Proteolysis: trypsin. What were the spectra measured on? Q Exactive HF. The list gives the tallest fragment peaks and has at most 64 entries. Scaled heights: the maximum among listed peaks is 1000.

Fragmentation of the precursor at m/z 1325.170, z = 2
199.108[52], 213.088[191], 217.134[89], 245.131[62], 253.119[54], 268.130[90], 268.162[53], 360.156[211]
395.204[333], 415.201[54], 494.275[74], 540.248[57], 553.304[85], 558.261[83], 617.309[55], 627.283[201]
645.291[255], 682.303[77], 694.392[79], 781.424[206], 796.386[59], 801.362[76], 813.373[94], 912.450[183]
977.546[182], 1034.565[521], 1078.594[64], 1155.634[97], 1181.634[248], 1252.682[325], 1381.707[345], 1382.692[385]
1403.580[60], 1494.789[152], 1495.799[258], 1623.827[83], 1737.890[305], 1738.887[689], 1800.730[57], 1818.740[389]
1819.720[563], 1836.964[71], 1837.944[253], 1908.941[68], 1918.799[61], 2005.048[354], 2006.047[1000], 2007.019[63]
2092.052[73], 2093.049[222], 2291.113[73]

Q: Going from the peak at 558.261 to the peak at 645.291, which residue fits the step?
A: Here the gap is 87.030, a match for serine (S) with its residue mass of 87.032.

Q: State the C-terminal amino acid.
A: Arginine (R)

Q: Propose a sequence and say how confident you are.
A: FPDPTSPAVNEIEAFGPVSSIVGYR
How sure: 99%
Other contenders: n/a

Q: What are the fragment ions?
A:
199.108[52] int(PT), 213.088[191] int(PD), 217.134[89] a2, 245.131[62] b2, 253.119[54] unknown, 268.130[90] unknown, 268.162[53] unknown, 360.156[211] b3
395.204[333] y3, 415.201[54] unknown, 494.275[74] y4, 540.248[57] b5-H2O, 553.304[85] int(PTSPAV), 558.261[83] b5, 617.309[55] unknown, 627.283[201] b6-H2O
645.291[255] b6, 682.303[77] unknown, 694.392[79] y6, 781.424[206] y7, 796.386[59] unknown, 801.362[76] unknown, 813.373[94] b8, 912.450[183] b9
977.546[182] y9, 1034.565[521] y10, 1078.594[64] unknown, 1155.634[97] unknown, 1181.634[248] y11, 1252.682[325] y12, 1381.707[345] y13, 1382.692[385] unknown
1403.580[60] unknown, 1494.789[152] y14, 1495.799[258] y14 iso1, 1623.827[83] y15, 1737.890[305] y16, 1738.887[689] unknown, 1800.730[57] unknown, 1818.740[389] unknown
1819.720[563] unknown, 1836.964[71] y17, 1837.944[253] unknown, 1908.941[68] unknown, 1918.799[61] unknown, 2005.048[354] y19, 2006.047[1000] unknown, 2007.019[63] unknown
2092.052[73] y20, 2093.049[222] unknown, 2291.113[73] unknown

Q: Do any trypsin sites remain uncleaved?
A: No.